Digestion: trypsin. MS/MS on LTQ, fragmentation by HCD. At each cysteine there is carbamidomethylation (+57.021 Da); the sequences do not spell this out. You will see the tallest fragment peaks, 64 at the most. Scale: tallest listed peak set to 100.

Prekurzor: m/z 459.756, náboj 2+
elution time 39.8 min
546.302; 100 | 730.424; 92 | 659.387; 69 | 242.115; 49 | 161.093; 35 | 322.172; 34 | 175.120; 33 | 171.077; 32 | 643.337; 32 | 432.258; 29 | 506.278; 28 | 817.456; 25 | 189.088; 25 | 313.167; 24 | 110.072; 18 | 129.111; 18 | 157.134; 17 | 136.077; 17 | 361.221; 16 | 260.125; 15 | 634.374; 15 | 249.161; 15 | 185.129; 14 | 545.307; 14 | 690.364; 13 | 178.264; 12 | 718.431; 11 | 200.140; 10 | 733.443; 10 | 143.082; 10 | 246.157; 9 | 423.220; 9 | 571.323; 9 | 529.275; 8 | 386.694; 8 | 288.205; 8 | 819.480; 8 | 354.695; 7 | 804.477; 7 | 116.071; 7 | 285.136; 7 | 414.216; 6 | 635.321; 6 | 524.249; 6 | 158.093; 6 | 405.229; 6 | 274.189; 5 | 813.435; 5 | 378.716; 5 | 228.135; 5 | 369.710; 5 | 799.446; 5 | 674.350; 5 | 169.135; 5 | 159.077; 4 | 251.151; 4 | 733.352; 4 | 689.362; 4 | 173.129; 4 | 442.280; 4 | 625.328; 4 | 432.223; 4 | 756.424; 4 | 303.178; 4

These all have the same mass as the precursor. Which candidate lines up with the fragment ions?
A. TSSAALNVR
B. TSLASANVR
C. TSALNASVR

C fits best. Matched ions (b and y): 5 for A, 6 for B and 10 for C.

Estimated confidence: firm, 99%
Interpreted peaks:
546.30	y5
730.42	y7
659.39	y6
242.12	b3-H2O
161.09	a2
175.12	y1
171.08	b2-H2O
432.26	y4
817.46	y8
189.09	b2
157.13	int AL-CO
361.22	y3
260.13	b3
185.13	int AL
200.14	int LN-CO
529.28	y5-NH3
158.09	y1-NH3
274.19	y2
228.14	int LN
799.45	y8-H2O
159.08	int SA
Likely also present: YLHTMVR (2+), giving y3 405.23, b3 414.22, y4 506.28, y5 643.34, y6 756.42